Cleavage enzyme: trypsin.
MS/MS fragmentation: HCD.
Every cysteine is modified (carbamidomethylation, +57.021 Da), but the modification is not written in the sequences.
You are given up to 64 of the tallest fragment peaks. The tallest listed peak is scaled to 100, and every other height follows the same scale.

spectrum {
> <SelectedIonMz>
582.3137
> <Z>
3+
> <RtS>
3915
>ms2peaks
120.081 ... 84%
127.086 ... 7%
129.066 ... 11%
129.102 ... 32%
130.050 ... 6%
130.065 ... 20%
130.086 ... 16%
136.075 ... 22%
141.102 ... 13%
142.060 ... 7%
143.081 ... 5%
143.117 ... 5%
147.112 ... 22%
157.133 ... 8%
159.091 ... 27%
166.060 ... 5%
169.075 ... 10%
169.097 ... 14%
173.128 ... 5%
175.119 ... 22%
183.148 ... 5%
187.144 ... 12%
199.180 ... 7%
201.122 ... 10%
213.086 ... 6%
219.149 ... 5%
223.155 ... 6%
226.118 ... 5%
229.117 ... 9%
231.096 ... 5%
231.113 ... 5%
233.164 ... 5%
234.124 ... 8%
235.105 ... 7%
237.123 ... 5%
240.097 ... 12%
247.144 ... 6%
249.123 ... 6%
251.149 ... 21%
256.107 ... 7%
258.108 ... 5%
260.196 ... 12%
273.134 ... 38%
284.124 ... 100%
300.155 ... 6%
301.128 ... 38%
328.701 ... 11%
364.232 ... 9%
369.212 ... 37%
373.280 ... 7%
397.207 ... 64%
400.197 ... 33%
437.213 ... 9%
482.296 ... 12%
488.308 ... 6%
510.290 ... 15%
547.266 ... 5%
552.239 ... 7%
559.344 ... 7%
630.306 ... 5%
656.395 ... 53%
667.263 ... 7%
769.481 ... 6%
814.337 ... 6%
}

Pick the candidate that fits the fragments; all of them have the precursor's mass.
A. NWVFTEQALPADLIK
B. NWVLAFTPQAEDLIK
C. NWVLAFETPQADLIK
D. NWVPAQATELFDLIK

Option A, NWVFTEQALPADLIK. The number of matched b and y ions is 12 for A, 7 for B, 8 for C and 7 for D.

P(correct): 0.99
Matched peaks:
120.08  Imm-F
129.10  y(1)-H2O
130.09  y(1)-NH3
147.11  y(1)
159.09  Imm-W
187.14  y(3)^2
260.20  y(2)
273.13  a(2)
284.12  int. PAD
300.16  int. ADL
301.13  b(2)
328.70  y(6)^2
373.28  y(3)
397.21  int. LPAD
400.20  b(3)
488.31  y(4)
510.29  int. PADLI
547.27  b(4)
559.34  y(5)
630.31  b(5)-H2O
656.40  y(6)
769.48  y(7)